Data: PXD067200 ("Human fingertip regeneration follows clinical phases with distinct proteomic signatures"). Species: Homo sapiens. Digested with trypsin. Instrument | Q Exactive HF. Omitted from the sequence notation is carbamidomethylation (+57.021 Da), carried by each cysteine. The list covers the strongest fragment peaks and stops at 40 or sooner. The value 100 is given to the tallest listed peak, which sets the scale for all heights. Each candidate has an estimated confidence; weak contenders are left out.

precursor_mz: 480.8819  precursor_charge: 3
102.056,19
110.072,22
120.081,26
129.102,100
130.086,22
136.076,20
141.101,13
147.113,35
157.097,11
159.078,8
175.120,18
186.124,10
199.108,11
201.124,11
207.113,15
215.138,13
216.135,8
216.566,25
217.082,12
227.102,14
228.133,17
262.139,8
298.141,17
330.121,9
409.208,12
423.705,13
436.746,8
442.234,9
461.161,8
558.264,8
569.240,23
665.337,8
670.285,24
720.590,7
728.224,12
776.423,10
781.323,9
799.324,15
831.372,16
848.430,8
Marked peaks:
* 147.113 = y1 +K
* 262.139 = y2 +D
* 409.208 = y3 +F
* 569.240 = y4 +C
* 670.285 = y5 +T
* 799.324 = y6 +E
* 216.135 = b2 +SK
* 157.097 = b3++ +P
* 442.234 = b4 +E
* 129.102 = y1-H2O
* 130.086 = y1-NH3
* 781.323 = y6-H2O
* 199.108 = b2-NH3
* 298.141 = internal-PEA
* 102.056 = immonium E
* 120.081 = immonium F
Suggested sequence: SKPEAEETCFDK - almost certain
Theoretical neutral mass: 1439.6239 Da
Bonds covered: 9 of 11
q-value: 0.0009
Protein match: Fibronectin (FN1, P02751)
Species: Homo sapiens
Stretches of unproven order: S1-K2, A5-E6